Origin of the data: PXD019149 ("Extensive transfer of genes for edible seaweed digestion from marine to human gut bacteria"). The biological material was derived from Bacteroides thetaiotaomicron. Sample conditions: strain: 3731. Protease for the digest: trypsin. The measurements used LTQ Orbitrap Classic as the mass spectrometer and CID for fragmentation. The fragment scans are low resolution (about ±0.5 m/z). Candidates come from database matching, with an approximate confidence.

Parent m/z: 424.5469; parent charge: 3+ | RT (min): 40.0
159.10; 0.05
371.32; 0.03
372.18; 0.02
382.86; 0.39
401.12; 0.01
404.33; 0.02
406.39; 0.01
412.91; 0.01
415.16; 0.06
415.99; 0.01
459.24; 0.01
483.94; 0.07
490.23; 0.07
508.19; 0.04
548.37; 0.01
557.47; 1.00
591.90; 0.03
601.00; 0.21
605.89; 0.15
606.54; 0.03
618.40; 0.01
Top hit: ASFSDVKENFK (99%)
Calculated monoisotopic mass: 1270.6194 Da; Precursor error: -0.4 ppm; Cleavages seen: 4 of 10; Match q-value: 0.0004
Ion assignments: 159.10 (b(2)) | 382.86 (y(6) 2+) | 483.94 (y(8) 2+) | 508.19 (b(5)) | 557.47 (y(9) 2+) | 591.90 (y(10)-H2O 2+) | 601.00 (y(10) 2+)